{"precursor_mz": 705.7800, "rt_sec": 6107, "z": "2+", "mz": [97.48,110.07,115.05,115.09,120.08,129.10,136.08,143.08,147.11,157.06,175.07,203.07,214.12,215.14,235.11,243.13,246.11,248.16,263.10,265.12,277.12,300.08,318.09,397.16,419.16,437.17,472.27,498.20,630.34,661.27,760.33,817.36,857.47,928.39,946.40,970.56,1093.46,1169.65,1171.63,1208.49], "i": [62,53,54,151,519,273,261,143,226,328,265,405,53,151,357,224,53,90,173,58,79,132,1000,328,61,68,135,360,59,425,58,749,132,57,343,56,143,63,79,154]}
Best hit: SDDFEGVYTC[+45.9877]TK
Assignment confidence: secure
PTMs: methylthio (MMTS) blocking on C10 | Matched intensity: 77% | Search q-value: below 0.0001
Assigned peaks:
120.08 imm. F
129.10 y1-H2O
136.08 imm. Y
147.11 y1
175.07 a2
203.07 b2
235.11 internal DF-CO
248.16 y2
263.10 internal DF
265.12 internal YT
277.12 internal FE
300.08 b3-H2O
318.09 b3
397.16 y3
498.20 y4
661.27 y5
760.33 y6
817.36 y7
928.39 y8-H2O
946.40 y8
1093.46 y9
1208.49 y10

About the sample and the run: Source organism: Saccharomyces cerevisiae. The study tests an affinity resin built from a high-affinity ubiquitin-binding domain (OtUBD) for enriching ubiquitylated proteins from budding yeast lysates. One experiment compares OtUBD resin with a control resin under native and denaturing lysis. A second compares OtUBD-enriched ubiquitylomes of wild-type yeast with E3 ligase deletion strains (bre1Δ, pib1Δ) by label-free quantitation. Experimental condition: material: whole cell lysate, affinity pulldown eluate; medium: YPD; time: mid-exponential phase. Enzymatic digestion was performed using trypsin. Spectra from Q Exactive.